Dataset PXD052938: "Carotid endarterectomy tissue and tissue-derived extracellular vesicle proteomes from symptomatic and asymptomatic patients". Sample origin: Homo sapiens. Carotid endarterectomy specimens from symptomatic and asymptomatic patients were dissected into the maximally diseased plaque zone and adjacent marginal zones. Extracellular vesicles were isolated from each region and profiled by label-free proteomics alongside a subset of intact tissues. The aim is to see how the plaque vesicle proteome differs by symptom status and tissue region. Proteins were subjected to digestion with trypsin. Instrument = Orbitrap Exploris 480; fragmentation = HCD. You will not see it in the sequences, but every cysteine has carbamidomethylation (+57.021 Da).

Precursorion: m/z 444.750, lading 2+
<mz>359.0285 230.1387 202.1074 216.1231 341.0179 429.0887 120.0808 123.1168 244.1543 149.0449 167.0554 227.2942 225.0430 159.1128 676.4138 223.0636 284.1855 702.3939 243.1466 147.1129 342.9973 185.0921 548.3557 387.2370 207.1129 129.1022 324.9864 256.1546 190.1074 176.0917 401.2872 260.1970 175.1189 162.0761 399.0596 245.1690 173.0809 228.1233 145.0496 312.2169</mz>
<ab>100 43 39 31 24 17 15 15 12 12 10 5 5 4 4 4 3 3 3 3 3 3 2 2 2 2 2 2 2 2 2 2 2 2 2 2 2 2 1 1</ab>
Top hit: DPGAFLIR (confidence 90%)
Modified residues: none | Molecular formula: C41H65N11O11 | Calculated monoisotopic mass: 887.4865 Da | Backbone bonds with an ion: 5 of 7 | Source protein: Tensin-2 (TNS2, Q63HR2) | Organism: Homo sapiens | Precursor neutral mass: 887.485 Da
Assignments: 120.08 -> F immonium, 175.12 -> y(1), 185.09 -> a(2), 387.24 -> y(7)²⁺, 401.29 -> y(3), 548.36 -> y(4), 676.41 -> y(6)